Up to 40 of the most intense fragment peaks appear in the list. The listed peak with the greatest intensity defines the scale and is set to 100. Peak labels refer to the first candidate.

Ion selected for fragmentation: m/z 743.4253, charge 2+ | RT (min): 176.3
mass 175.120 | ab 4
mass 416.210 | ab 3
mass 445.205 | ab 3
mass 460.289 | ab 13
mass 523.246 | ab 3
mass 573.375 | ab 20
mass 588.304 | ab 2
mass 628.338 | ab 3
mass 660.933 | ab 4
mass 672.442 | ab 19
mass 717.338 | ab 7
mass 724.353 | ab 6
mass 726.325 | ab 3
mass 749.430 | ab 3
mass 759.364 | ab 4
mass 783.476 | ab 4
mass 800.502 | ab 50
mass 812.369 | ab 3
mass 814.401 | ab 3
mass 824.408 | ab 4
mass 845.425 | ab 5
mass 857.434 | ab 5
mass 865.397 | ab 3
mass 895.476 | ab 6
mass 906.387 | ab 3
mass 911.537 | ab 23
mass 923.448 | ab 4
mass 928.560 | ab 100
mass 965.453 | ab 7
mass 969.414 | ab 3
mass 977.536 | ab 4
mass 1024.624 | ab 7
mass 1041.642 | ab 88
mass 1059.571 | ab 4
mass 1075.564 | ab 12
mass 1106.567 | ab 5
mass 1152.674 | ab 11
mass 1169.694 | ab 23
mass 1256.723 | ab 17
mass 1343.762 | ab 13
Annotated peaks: y1 +R 175.120, y4 +SVV 460.289, y5 +L 573.375, y6 +V 672.442, y7 +Q 800.502, y8 +Q 928.560, y9 +L 1041.642, y10 +Q 1169.694, y12 +SS 1343.762, b5 445.205, b8 +LQQ 814.401, y7-NH3 783.476, y8-NH3 911.537, y9-NH3 1024.624, y10-NH3 1152.674
Rank 1: AASSQLQQVLSVVR
Conf.: 0.99
Other possibilities: n/a
Mods: none; Elemental formula: C63H112N20O21; Error: +3.3 ppm; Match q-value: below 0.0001; Protein's organism: Toxoplasma gondii

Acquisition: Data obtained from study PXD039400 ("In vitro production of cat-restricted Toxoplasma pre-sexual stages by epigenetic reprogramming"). Species in the dataset: Homo sapiens and Toxoplasma gondii RH. Conditions of this sample: strain: RH AP2XII-1 mAID / AP2XI-2 mAID; material: infected human foreskin fibroblast cells; genotype: AP2XII-1 and AP2XI-2 conditional double knockdown (auxin-inducible degron); treatment: indole-3-acetic acid (AP2 depletion); time: 48 h; medium: DMEM with 10% fetal bovine serum. Protein digestion was performed with trypsin. For these measurements the instrument was Q Exactive HF.